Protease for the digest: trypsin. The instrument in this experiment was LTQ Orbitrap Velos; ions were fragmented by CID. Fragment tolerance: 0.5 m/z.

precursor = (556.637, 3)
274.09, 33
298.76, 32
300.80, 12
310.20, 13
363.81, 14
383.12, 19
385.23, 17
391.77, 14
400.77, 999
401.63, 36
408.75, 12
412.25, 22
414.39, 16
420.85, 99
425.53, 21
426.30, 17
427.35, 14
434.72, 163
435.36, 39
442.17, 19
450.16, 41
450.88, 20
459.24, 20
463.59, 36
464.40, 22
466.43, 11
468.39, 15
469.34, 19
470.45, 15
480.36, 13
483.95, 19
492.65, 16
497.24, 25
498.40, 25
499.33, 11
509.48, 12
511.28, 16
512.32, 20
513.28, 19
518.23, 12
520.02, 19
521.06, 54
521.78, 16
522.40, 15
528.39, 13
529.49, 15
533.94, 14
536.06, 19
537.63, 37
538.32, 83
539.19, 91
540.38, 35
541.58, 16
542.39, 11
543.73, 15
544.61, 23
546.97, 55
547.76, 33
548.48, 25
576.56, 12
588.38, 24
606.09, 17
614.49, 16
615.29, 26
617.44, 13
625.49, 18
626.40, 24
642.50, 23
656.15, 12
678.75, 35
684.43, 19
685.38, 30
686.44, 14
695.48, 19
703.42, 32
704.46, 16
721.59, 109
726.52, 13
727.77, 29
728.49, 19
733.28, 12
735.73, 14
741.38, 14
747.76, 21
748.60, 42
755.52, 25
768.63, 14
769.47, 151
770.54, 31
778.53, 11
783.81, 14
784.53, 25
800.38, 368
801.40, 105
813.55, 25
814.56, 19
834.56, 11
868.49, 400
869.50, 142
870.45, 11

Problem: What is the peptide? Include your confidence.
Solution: LLGKEDIVPDEANVR [0.99]

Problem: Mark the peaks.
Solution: 400.77 [y7++] | 868.49 [b8] | 800.38 [y7] | 434.72 [b8++] | 769.47 [b7] | 869.50 [b8 isotope] | 721.59 [y13++] | 801.40 [y7 isotope] | 274.09 [y2] | 703.42 [y6] | 770.54 [b7 isotope] | 685.38 [y6-H2O] | 588.38 [y5] | 412.25 [b4] | 459.24 [y4] | 704.46 [y6 isotope] | 686.44 [y6-H2O isotope]